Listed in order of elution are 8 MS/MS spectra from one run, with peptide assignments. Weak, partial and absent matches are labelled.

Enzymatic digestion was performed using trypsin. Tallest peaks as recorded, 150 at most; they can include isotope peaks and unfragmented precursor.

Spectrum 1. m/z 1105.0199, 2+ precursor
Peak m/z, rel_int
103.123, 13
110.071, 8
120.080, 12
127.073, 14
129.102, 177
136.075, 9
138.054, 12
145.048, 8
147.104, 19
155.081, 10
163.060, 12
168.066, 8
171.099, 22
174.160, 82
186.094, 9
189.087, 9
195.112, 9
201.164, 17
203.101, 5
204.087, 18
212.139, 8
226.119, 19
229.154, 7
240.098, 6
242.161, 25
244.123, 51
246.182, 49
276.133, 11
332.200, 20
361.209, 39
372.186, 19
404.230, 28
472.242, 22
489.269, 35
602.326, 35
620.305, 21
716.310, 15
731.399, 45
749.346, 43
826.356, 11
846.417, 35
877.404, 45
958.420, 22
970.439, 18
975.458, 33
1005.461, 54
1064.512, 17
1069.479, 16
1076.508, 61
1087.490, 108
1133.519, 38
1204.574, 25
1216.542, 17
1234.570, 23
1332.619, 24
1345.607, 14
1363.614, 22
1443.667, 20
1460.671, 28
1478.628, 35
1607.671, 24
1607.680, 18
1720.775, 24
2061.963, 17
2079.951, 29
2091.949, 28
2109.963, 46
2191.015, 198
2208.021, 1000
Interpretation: DFIIIEDEPYYFLQM[Oxidation]EK - 0.80; else DFIIIEDEP[Oxidation]YYFLQMEK - 0.10
Observed mass: 2208.025 Da
Peak annotations (best match): 1234.57 is y9 | 1363.61 is y10 | 1478.63 is y11 | 1607.68 is y12 | 1720.78 is y13 | 489.27 is b4 | 846.42 is b7 | 975.46 is b8 | 129.10 is y1-H2O | 1345.61 is y10-H2O | 120.08 is immonium F | 136.08 is immonium Y

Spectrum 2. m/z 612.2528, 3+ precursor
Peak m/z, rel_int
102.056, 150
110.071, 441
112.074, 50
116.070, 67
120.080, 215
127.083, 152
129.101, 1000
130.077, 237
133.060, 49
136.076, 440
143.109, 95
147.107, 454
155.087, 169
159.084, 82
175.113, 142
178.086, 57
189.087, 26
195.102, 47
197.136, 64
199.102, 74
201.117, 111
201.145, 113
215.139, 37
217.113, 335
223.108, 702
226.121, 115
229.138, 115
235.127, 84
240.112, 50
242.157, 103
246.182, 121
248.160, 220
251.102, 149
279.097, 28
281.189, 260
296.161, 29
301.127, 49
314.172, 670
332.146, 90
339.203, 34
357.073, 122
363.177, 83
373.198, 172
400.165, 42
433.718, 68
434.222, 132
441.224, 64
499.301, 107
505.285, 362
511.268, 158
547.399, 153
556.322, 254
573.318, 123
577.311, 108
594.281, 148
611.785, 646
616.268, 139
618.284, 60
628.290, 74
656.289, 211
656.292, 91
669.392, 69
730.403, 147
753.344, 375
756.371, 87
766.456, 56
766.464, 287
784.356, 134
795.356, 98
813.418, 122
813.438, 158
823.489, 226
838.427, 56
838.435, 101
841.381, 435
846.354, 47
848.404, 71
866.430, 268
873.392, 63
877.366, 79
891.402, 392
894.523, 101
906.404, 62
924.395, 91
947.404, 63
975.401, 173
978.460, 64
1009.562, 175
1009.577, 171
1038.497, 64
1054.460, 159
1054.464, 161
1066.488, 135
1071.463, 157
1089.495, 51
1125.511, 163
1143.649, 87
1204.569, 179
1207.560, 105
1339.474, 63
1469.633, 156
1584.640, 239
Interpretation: SYDSSSHFESMTDDVK - 0.60; else another sequence or form - 0.40
Observed mass: 1833.737 Da
Peak annotations: 246.18 is y2 | 795.36 is y7 | 924.40 is y8 | 1071.46 is y9 | 1469.63 is y13 | 1584.64 is y14 | 251.10 is b2 | 129.10 is y1-H2O | 223.11 is a2 | 102.06 is immonium E | 110.07 is immonium H | 120.08 is immonium F | 136.08 is immonium Y

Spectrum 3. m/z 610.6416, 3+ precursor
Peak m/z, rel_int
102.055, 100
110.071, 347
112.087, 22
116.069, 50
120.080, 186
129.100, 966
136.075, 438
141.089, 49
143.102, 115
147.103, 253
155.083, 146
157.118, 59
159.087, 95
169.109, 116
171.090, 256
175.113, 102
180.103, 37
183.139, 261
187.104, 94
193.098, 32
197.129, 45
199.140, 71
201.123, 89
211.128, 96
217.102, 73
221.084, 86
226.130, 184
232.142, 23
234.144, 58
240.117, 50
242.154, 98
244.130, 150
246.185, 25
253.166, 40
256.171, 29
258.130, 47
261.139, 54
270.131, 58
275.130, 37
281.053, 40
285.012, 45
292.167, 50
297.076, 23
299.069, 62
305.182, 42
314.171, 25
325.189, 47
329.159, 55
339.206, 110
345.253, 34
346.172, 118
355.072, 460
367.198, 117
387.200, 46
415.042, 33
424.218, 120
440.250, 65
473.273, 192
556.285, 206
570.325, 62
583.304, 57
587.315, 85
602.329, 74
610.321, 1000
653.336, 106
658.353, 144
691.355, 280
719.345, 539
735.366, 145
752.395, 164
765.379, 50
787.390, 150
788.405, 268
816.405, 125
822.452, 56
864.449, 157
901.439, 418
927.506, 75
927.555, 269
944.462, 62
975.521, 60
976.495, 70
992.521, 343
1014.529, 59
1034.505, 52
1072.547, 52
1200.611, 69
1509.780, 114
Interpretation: GRN[Deamidated]GLGYPINEANPAASK - 0.95
Modified residues: deamidation on N3
Elemental formula: C78H124N24O27
Observed mass: 1828.903 Da
Peak annotations: 234.14 is y2 | 305.18 is y3 | 473.27 is y5 | 587.32 is y6 | 658.35 is y7 | 787.39 is y8 | 901.44 is y9 | 1014.53 is y10 | 329.16 is b3 | 556.29 is b6 | 719.35 is b7 | 816.41 is b8 | 180.10 is y4-NH3²⁺ | 270.13 is b6-NH3²⁺ | 691.36 is a7 | 788.41 is a8 | 325.19 is int. PIN | 102.06 is immonium E | 112.09 is immonium R-NH3 | 136.08 is immonium Y

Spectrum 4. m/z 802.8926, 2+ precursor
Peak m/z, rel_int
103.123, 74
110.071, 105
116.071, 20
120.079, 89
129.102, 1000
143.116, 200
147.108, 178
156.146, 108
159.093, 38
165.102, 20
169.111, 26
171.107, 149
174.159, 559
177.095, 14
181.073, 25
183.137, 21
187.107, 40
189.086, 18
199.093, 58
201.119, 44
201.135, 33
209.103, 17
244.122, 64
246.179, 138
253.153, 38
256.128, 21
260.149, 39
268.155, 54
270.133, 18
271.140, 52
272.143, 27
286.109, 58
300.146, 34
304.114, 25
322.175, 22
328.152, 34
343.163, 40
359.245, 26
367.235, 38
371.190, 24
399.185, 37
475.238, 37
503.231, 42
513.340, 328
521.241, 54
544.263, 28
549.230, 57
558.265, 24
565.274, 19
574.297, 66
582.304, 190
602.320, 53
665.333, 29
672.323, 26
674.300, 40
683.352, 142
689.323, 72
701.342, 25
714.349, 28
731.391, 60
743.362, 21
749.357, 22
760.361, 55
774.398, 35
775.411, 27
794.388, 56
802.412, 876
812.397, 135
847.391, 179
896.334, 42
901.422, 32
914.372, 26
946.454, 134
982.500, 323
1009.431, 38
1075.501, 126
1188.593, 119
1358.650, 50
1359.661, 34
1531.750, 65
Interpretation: ESSILEVSADGENVR - 0.55; else DSTILEVSADGENVR - 0.35
Observed mass: 1603.771 Da
Peak annotations (best match): 574.30 is y5 | 689.32 is y6 | 760.36 is y7 | 847.39 is y8 | 946.45 is y9 | 1075.50 is y10 | 1188.59 is y11 | 304.11 is b3 | 399.19 is b4-H2O | 189.09 is a2 | 794.39 is parent-NH3²⁺

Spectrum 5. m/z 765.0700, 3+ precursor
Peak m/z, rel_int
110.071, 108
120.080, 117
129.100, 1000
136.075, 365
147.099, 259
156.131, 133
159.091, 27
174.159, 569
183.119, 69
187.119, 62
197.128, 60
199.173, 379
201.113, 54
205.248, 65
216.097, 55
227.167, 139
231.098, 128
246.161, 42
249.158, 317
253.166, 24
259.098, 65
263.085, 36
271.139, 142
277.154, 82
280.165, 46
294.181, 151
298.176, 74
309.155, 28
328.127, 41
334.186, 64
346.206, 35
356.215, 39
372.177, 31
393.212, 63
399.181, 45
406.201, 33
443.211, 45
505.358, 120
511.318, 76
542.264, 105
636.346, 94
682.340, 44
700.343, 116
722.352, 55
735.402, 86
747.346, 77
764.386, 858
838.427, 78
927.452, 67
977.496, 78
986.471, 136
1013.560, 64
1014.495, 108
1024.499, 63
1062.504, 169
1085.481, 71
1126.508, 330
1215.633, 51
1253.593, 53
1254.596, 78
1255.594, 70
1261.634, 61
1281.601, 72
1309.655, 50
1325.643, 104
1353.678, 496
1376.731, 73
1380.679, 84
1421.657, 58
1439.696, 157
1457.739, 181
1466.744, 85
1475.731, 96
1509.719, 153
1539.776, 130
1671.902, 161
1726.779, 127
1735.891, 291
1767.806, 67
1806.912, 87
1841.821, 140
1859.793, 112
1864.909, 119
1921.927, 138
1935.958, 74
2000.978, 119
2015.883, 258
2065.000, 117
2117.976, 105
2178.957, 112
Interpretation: IIEEAPVTIAKPQTFTEM[Oxidation]EK via the M+2 peak - 0.45; else another sequence or form - 0.55
Observed mass: 2292.188 Da (M+2 peak)
Peak annotations: 1126.51 is y9 | 1254.60 is y10 | 1325.64 is y11 | 1539.78 is y13 | 1735.89 is y15 | 1806.91 is y16 | 1935.96 is y17 | 2065.00 is y18 | 356.22 is b3 | 129.10 is y1-H2O | 1062.50 is y9-CH4SO | 1261.63 is y11-CH4SO | 1024.50 is y18-NH3²⁺ | 120.08 is immonium F | 1255.59 is y10 13C

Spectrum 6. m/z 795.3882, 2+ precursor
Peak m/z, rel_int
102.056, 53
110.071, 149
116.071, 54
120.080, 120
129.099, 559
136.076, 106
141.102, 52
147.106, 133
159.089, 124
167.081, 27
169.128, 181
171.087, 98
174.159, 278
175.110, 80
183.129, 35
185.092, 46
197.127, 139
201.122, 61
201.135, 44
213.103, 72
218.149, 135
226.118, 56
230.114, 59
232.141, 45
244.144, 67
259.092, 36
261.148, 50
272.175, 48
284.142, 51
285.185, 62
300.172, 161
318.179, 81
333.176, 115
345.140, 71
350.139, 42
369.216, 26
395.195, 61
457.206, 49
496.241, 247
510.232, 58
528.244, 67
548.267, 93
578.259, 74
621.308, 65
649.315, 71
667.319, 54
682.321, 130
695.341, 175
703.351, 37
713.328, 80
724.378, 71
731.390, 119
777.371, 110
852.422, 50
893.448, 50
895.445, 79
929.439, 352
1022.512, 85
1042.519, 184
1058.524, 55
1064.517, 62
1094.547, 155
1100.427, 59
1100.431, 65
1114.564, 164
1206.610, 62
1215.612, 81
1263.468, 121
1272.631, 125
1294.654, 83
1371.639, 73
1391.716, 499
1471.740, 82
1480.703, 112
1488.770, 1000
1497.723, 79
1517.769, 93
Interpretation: AGSTGTAISFFTEGNK via the M+2 peak - 0.80; else another sequence or form - 0.20
Observed mass: 1588.762 Da (M+2 peak)
Peak annotations: 318.18 is y3 | 548.27 is y5 | 695.34 is y6 | 929.44 is y8 | 1042.52 is y9 | 893.45 is b10 | 457.21 is b6-H2O | 528.24 is b7-H2O | 1022.51 is b11-H2O | 102.06 is immonium E | 120.08 is immonium F

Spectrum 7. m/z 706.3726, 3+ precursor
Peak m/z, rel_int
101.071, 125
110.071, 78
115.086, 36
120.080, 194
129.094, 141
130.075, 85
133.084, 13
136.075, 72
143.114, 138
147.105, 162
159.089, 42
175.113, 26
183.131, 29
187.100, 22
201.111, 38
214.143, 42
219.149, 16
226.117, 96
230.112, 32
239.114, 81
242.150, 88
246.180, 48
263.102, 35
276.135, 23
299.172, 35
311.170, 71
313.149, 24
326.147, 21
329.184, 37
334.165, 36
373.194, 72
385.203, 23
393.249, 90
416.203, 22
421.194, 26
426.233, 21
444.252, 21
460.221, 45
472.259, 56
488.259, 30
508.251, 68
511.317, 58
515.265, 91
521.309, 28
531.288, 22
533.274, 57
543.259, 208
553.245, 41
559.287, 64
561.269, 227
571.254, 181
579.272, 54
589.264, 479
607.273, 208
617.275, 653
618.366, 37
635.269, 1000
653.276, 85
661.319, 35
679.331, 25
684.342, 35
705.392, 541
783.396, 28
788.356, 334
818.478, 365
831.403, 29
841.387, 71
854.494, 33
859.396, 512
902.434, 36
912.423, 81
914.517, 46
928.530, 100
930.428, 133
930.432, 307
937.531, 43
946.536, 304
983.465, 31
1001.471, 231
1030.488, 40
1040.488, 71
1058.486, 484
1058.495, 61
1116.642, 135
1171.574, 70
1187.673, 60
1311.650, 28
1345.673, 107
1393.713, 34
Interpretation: THSSIFDAAAGIQLSPQFVK - 0.99
Modified residues: none
Elemental formula: C96H149N25O29
Observed mass: 2116.096 Da
Peptide ends: one end was not made by the enzyme
Peak annotations: 246.18 is y2 | 393.25 is y3 | 521.31 is y4 | 618.37 is y5 | 818.48 is y7 | 946.54 is y8 | 1116.64 is y10 | 1187.67 is y11 | 239.11 is b2 | 326.15 is b3 | 788.36 is b7 | 859.40 is b8 | 930.43 is b9 | 1001.47 is b10 | 1058.49 is b11 | 1171.57 is b12 | 928.53 is y8-H2O | 508.25 is b5-H2O | 841.39 is b8-H2O | 421.19 is b8-H2O²⁺ | 912.42 is b9-H2O | 983.47 is b10-H2O | 1040.49 is b11-H2O | 831.40 is a8 | 902.43 is a9 | 242.15 is int. AGI | 299.17 is int. GIQ | 311.17 is int. QLS-H2O | 313.15 is int. SPQ | 329.18 is int. QLS | 426.23 is int. QLSP | 460.22 is int. SPQF | 472.26 is int. PQFV | 101.07 is immonium Q | 110.07 is immonium H | 120.08 is immonium F

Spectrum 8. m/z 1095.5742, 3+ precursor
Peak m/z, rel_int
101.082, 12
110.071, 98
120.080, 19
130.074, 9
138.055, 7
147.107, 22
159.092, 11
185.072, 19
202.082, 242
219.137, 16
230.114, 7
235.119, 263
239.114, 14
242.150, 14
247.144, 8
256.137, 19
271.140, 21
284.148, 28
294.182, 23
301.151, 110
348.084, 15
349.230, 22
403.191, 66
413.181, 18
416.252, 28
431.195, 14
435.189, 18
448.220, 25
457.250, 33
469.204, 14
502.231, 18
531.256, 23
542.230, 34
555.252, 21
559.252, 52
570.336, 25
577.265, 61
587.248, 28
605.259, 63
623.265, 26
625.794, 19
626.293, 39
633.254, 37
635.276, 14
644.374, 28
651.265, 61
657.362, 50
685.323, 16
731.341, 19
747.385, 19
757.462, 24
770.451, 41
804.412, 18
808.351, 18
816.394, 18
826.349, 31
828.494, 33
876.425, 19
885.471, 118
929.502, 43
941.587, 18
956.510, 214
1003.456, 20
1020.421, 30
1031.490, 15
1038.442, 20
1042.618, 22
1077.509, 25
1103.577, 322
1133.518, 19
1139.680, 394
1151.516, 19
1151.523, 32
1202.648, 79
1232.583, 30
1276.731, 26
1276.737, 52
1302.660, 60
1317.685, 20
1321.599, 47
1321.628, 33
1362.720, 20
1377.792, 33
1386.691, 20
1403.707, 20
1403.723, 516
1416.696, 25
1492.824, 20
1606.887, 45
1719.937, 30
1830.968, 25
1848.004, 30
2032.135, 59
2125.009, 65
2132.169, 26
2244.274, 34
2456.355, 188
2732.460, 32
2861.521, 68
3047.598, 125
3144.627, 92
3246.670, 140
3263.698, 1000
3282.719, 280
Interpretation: HPWEEFPDLVAIQLNDTHPTLAIVELQR via the M+3 peak - 0.99
Modified residues: none
Elemental formula: C150H229N39O44
Observed mass: 3283.701 Da (M+3 peak)
Peak annotations: 644.37 is y5 | 757.46 is y6 | 828.49 is y7 | 941.59 is y8 | 1042.62 is y9 | 1139.68 is y10 | 570.34 is y10²⁺ | 1276.74 is y11 | 1377.79 is y12 | 1492.82 is y13 | 1606.89 is y14 | 1719.94 is y15 | 1848.00 is y16 | 2032.14 is y18 | 2244.27 is y20 | 2456.36 is y22 | 2732.46 is y24 | 2861.52 is y25 | 3047.60 is y26 | 3144.63 is y27 | 235.12 is b2 | 826.35 is b6 | 1038.44 is b8 | 1151.52 is b9 | 625.79 is b10²⁺ | 1321.63 is b11 | 1830.97 is y16-NH3 | 403.19 is b3-H2O | 808.35 is b6-H2O | 1020.42 is b8-H2O | 1133.52 is b9-H2O | 1232.58 is b10-H2O | 1416.70 is b12-H2O | 2125.01 is b18-H2O | 413.18 is int. PWE | 110.07 is immonium H | 120.08 is immonium F | 159.09 is immonium W | 626.29 is b10²⁺ 13C